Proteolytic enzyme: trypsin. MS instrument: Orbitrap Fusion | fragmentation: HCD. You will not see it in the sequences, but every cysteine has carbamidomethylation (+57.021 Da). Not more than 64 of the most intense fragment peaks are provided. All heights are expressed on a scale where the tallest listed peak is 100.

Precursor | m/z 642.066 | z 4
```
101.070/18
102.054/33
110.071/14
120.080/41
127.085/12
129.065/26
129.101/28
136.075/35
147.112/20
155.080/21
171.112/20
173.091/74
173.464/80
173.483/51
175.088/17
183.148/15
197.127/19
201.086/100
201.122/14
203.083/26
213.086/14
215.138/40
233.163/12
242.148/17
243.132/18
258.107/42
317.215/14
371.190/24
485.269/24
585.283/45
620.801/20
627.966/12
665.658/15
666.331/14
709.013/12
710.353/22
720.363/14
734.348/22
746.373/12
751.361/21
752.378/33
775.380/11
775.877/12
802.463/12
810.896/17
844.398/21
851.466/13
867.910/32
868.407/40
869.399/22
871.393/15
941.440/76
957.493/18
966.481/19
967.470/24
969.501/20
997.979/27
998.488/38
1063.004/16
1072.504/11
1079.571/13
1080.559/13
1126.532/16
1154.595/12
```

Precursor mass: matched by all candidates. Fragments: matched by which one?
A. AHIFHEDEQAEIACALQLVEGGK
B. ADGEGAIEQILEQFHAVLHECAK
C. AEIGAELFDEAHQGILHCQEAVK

C = AEIGAELFDEAHQGILHCQEAVK. Matched b and y ions per candidate: 1 for A, 2 for B and 15 for C.

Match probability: 0.99
Peak annotations:
101.070,immonium Q
102.054,immonium E
110.071,immonium H
120.080,immonium F
129.101,y1-H2O
147.112,y1
173.091,a2
201.086,b2
242.148,internal-IGA
258.107,internal-GAE
317.215,y3
371.190,b4
627.966,y16³⁺
665.658,y17³⁺
666.331,b7-H2O
710.353,y12²⁺
734.348,y6
751.361,y20³⁺
867.910,y15²⁺
868.407,y15²⁺ M+1
871.393,y7
941.440,y16²⁺
966.481,y8-H2O
967.470,y8-NH3
997.979,y17²⁺
998.488,y17²⁺ M+1
1079.571,y9-H2O
1080.559,y9-NH3
1126.532,y20²⁺
1154.595,y10